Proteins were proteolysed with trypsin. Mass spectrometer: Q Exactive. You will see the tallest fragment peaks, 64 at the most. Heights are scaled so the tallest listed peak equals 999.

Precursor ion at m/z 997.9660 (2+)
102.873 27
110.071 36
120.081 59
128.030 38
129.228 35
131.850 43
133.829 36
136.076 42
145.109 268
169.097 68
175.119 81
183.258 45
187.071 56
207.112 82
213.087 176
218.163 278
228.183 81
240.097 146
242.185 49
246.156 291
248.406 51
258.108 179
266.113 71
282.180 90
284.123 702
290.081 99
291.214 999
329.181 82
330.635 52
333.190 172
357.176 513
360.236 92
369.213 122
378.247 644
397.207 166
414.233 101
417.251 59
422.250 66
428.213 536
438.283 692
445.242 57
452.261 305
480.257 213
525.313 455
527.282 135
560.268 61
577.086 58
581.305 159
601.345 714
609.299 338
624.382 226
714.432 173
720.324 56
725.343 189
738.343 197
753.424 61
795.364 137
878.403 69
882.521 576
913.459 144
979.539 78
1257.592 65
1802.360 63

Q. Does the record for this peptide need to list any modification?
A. Yes, it is modified: an iTRAQ 4-plex tag on the N-terminus, carbamidomethylation on C10 and an iTRAQ 4-plex tag on K15.

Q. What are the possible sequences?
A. [+144.1021]-TSFEEGTGEC[+57.0215]EVFSK[+144.1021]
How sure: 99%

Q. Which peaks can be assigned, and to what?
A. {"120.081": "imm. F", "145.109": "whole tag", "187.071": "internal EG", "218.163": "a1", "246.156": "b1", "290.081": "internal EC[+57.0215]", "291.214": "y1", "333.190": "b2", "360.236": "y2-H2O", "378.247": "y2", "452.261": "a3", "480.257": "b3", "525.313": "y3", "581.305": "a4", "609.299": "b4", "624.382": "y4", "720.324": "b5-H2O", "738.343": "b5", "753.424": "y5", "795.364": "b6", "878.403": "b7-H2O", "913.459": "y6", "1257.592": "y10"}

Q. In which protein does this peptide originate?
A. Heat shock 70 kDa protein 4L (Hspa4l, P48722), residues 408 to 422.

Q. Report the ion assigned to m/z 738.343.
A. mz=738.343; ion=b5; description=the first 5 residues (TSFEE), charge 1+

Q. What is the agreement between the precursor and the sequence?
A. Since the calculated m/z is 997.9664, the error works out to -0.4 ppm.

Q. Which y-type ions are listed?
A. y1, y2, y3, y4, y5, y6 and y10.